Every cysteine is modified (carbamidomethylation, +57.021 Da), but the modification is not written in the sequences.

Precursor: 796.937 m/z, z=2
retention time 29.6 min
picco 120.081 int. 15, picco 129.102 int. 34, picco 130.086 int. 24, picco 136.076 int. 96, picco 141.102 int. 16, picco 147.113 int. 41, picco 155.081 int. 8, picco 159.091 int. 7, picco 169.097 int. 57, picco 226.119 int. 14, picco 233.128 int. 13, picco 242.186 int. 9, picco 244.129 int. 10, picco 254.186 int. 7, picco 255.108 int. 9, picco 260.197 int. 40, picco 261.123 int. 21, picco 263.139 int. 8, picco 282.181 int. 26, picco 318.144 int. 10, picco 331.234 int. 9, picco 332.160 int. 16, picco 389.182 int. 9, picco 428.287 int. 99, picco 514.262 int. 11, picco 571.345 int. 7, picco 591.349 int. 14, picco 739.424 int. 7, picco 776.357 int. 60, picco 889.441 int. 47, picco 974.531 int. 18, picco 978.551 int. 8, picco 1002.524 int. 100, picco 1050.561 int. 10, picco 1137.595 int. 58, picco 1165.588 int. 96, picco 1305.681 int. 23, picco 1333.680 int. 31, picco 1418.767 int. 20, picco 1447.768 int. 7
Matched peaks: {"imm(F)": 120.081, "y_1-H2O+": 129.102, "y_1-NH3+": 130.086, "imm(Y)": 136.076, "PA-CO internal": 141.102, "y_1+": 147.113, "PA internal": 169.097, "YP-CO internal": 233.128, "y_2-H2O+": 242.186, "b_2-NH3+": 255.108, "y_2+": 260.197, "YP internal": 261.123, "PAI internal": 282.181, "y_3+": 331.234, "YPA internal": 332.160, "y_4+": 428.287, "b_4+": 514.262, "y_5+": 591.349, "y_12++": 739.424, "b_6+": 776.357, "b_7+": 889.441, "a_8+": 974.531, "b_8+": 1002.524, "a_9+": 1137.595, "b_9+": 1165.588, "a_11+": 1305.681, "b_11+": 1333.680}
Match: DRLEFDLLYPAIK
Chance of being right: 0.99
Monoisotopic mass: 1591.8610 Da
Explained intensity: 89%
Bond coverage: 9 of 12
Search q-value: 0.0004
Taxon: Homo sapiens
Measured neutral mass: 1591.859 Da
Specificity: one end was not made by the enzyme

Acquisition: Species sampled: Homo sapiens. The sample: material: sputum. Proteins were proteolysed with trypsin. Instrument | Q Exactive HF.